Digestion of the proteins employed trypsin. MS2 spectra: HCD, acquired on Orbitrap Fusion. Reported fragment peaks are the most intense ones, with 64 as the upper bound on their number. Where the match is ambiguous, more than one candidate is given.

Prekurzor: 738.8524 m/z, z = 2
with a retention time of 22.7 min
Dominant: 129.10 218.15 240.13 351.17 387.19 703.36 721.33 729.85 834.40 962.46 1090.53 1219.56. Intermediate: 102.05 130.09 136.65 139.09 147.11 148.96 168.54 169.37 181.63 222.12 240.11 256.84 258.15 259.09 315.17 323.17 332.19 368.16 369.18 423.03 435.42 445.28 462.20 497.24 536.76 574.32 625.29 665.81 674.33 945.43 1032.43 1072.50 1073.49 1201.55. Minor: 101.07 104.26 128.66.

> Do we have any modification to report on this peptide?
Negative.

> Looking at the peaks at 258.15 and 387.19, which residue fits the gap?
The spacing comes out at 129.04. That corresponds to glutamate (E), residue mass 129.04.

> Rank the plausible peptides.
EKEQQMEELNAK
Chance of being right: 0.99
Next best: -

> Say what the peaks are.
129.10 -> y1-H2O | 240.13 -> b2-H2O | 729.85 -> precursor-H2O²⁺ | 1219.56 -> y10 | 834.40 -> y7 | 1090.53 -> y9 | 703.36 -> y6 | 962.46 -> y8 | 387.19 -> b3 | 218.15 -> y2 | 147.11 -> y1 | 574.32 -> y5 | 1073.49 -> y9-NH3 | 332.19 -> y3 | 445.28 -> y4 | 674.33 -> y11²⁺ | 369.18 -> b3-H2O | 945.43 -> y8-NH3 | 315.17 -> y3-NH3 | 258.15 -> b2 | 1201.55 -> y10-H2O | 497.24 -> b4-H2O | 130.09 -> y1-NH3 | 536.76 -> y9-H2O²⁺ | 1032.43 -> b8 | 259.09 -> EE internal | 1072.50 -> y9-H2O | 625.29 -> b5-H2O | 102.05 -> a1 | 101.07 -> immonium Q

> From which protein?
Uncharacterized protein (Q8LD33), residues 157 to 168; it is shared, with other genes numbering 3.

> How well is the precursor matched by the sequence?
Calc. m/z 738.8536, error -1.6 ppm.

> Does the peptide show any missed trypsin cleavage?
1, located after K2.

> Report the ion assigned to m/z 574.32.
m/z 574.32 = y5; the last 5 residues (ELNAK), charge 1+.